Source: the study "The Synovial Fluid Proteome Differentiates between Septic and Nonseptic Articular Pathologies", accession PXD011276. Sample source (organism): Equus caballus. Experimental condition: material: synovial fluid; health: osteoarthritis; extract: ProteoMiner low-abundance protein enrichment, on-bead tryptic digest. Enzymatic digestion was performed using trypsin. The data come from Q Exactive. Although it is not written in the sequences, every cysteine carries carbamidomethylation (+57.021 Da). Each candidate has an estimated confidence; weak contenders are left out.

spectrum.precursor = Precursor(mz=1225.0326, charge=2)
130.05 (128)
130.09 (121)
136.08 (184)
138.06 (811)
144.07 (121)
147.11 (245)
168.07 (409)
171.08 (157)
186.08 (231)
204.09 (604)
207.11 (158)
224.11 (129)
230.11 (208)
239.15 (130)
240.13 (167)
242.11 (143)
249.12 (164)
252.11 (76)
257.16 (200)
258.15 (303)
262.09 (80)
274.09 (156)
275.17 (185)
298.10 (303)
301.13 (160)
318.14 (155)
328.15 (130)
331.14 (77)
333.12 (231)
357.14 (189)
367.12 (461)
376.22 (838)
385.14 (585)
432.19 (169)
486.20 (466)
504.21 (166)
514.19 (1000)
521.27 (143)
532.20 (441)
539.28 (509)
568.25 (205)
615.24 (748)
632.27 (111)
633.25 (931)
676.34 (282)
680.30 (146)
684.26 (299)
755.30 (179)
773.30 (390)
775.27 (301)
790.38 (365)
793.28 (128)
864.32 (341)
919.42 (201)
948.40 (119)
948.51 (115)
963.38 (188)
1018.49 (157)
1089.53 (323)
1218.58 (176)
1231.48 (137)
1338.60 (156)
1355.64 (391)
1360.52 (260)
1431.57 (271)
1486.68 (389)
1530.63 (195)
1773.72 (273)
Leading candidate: [Gln->pyro-Glu]-QGESFTCAVMHEAVENHYTQK
Chance of being right: 99%
Mods: cyclisation to pyroglutamate on the N-terminus
Precursor mass error: +1.3 ppm
Matched intensity: 71%
Backbone bonds with an ion: 18 of 20
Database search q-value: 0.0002
Protein's organism: Equus caballus
Observed mass: 2448.051 Da
Ion assignments:
y(1)+	147.11
y(2)+	275.17
y(3)+	376.22
y(4)+	539.28
y(5)+	676.34
y(6)+	790.38
y(7)+	919.42
y(8)+	1018.49
y(9)+	1089.53
y(10)+	1218.58
y(11)+	1355.64
y(12)+	1486.68
b(3)+	298.10
b(4)+	385.14
b(5)+	532.20
b(6)+	633.25
b(7)+	793.28
b(8)+	864.32
b(9)+	963.38
b(11)+	1231.48
b(12)+	1360.52
b(13)+	1431.57
b(14)+	1530.63
b(16)+	1773.72
y(1)-NH3+	130.09
y(2)-H2O+	257.16
y(2)-NH3+	258.15
y(4)-H2O+	521.27
y(11)-NH3+	1338.60
b(4)-H2O+	367.12
b(5)-H2O+	514.19
b(6)-H2O+	615.24
b(7)-H2O+	775.27
a(4)+	357.14
a(5)+	504.21
internal-NH-CO	224.11
internal-TQ	230.11
internal-FT	249.12
internal-NH	252.11
internal-TC	262.09
internal-HY	301.13
internal-CAV	331.14
internal-TCA	333.12
internal-TCAV	432.19
immonium Y	136.08